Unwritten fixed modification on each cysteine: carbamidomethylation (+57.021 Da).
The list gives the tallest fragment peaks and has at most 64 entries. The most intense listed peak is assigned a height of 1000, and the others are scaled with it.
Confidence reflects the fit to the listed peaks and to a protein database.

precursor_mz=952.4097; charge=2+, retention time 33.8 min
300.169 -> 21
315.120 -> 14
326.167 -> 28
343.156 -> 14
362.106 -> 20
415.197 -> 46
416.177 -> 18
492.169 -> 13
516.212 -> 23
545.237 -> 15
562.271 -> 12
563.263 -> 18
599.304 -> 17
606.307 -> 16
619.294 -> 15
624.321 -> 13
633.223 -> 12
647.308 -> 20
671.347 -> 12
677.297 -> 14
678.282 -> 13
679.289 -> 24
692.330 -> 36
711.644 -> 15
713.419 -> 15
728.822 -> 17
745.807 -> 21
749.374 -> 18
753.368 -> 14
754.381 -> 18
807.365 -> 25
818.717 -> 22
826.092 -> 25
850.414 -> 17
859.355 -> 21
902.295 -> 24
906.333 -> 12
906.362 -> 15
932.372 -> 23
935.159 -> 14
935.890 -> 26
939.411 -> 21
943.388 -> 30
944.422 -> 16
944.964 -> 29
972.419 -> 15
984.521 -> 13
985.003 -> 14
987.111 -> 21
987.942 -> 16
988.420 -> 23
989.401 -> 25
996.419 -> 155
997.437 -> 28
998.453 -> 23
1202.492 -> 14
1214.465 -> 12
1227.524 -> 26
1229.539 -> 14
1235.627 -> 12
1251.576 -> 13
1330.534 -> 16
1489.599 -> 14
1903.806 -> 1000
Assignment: GKNDFDGFN(+0.98)TDSPEFGR
P(correct): 65%
Also possible: another sequence or form (35%)
Observed mass: 1902.805 Da
Fragment ions: y6 at 692.33 | y7 +D at 807.37 | y11 at 1227.52 | y13 +FD at 1489.60 | b3 +GKN at 300.17 | b4 +D at 415.20 | b5 +F at 562.27 | b6 +D at 677.30 | b9 +GFN(+0.98) at 996.42 | b5-NH3 at 545.24 | p-H2O^2 at 943.39

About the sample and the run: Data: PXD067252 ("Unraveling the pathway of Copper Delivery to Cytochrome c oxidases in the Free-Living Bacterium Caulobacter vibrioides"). Taxonomy: Caulobacter vibrioides NA1000. The protease here was trypsin. The measurements were made on timsTOF Pro.